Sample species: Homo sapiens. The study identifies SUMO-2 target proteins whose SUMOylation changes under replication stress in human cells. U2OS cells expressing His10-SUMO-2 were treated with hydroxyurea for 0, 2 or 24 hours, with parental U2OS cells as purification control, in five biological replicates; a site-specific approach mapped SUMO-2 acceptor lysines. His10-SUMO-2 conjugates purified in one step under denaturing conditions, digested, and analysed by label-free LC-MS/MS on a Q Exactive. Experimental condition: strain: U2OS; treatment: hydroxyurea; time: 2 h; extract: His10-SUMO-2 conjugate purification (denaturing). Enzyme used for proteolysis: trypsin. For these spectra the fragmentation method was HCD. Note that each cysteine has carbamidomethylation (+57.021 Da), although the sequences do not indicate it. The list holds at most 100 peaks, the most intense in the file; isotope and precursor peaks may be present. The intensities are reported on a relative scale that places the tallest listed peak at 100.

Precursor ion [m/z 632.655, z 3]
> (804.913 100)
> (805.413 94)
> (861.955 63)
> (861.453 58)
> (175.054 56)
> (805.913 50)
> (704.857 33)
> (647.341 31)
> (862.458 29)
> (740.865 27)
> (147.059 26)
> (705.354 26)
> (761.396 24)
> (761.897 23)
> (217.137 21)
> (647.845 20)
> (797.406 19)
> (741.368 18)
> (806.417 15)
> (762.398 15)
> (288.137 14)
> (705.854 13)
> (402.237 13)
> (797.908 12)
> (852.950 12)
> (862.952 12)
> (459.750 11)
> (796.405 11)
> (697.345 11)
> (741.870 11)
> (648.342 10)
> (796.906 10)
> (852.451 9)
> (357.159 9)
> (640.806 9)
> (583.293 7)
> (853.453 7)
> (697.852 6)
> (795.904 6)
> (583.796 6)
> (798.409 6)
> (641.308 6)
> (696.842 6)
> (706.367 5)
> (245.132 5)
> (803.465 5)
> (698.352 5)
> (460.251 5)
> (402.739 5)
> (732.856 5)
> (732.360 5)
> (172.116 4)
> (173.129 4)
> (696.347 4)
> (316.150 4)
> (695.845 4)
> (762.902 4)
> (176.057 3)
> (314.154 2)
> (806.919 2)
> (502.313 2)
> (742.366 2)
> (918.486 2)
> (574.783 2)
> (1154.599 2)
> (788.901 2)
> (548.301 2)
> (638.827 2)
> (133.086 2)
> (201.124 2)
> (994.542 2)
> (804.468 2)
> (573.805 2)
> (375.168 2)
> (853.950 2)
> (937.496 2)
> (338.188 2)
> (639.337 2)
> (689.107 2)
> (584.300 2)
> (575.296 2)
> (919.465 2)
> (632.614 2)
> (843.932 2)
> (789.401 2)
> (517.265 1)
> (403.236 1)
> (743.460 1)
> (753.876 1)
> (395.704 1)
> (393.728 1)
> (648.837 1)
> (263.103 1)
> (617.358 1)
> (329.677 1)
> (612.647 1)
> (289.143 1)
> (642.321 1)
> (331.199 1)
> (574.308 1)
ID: [Carbamyl]-MLSLDFLDDVRRMNK
Est. probability: 99%
Elemental formula: C80H134N24O25S2
Monoisotopic mass: 1894.9393 Da
Matched intensity: 78%
Protein: Signal peptidase complex catalytic subunit SEC11A (SEC11A, P67812)
Organism: Homo sapiens
Precursor neutral mass: 1894.943 Da
Identified fragments: a1 = 147.06, LS-CO internal = 173.13, b1 = 175.05, b1 isotope = 176.06, LS internal = 201.12, DF internal = 263.10, b2 = 288.14, b2 isotope = 289.14, SLD internal = 316.15, b3-H2O = 357.16, b3 = 375.17, y6-NH3 2+ = 393.73, y6 2+ = 402.24, y6 2+ isotope = 402.74, y7 2+ = 459.75, y7 2+ isotope = 460.25, y8 2+ = 517.27, y4 = 548.30, y9 2+ = 573.81, y9 2+ isotope = 574.31, y10-NH3 2+ = 638.83, y10 2+ = 647.34, y10 2+ isotope = 647.85, y10 2+ 2nd isotope = 648.34, y11-H2O 2+ = 695.85, y11-NH3 2+ = 696.35, y11-NH3 2+ isotope = 696.84, y11 2+ = 704.86, y11 2+ isotope = 705.35, y11 2+ 2nd isotope = 705.85, y12 2+ = 761.40, y12 2+ isotope = 761.90, y12 2+ 2nd isotope = 762.40, y12 2+ 3rd isotope = 762.90, y13-H2O 2+ = 795.90, y13-NH3 2+ = 796.41, y13-NH3 2+ isotope = 796.91, y6 = 803.47, y6 isotope = 804.47, y13 2+ = 804.91, y13 2+ isotope = 805.41, y13 2+ 2nd isotope = 805.91, y13 2+ 3rd isotope = 806.42, y14-H2O 2+ = 852.45, y14-H2O 2+ isotope = 852.95, y14-H2O 2+ 2nd isotope = 853.45, y14-H2O 2+ 3rd isotope = 853.95, y14 2+ = 861.45, y14 2+ isotope = 861.96, y14 2+ 2nd isotope = 862.46, y14 2+ 3rd isotope = 862.95, y7 = 918.49